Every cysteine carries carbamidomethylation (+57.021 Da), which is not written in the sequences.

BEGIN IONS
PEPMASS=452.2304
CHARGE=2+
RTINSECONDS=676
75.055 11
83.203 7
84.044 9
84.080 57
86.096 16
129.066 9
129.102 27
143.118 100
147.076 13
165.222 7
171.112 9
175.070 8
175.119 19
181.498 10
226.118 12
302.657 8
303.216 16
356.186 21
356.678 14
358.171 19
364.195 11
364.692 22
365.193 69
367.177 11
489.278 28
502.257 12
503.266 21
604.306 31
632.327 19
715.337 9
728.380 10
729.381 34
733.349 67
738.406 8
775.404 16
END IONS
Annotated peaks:
  175.119 y1
  303.216 y2
  489.278 y4
  604.306 y5
  302.657 y5^2
  733.349 y6
  367.177 y6^2
  171.112 b2
  715.337 y6-18
  358.171 y6-18^2
  143.118 a2
  84.044 immonium E-18
  84.080 immonium K-17
  86.096 immonium L/I
Peptide call: GIEDGEKR
Reliability: 99%
Could also be: none
PTMs: none
Calculated monoisotopic mass: 902.4458 Da
Precursor mass error: +0.5 ppm
Species: Pisum sativum
Precursor neutral mass: 902.446 Da
Residues whose order the peaks leave open: G1-I2, G5-E6

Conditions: organism=Lathyrus oleraceus. Sample details: material: chloroplast membrane fraction; extract: sucrose gradient membrane fraction, in-gel tryptic digest. Proteins were cut into peptides with trypsin. These spectra were measured on Orbitrap Eclipse.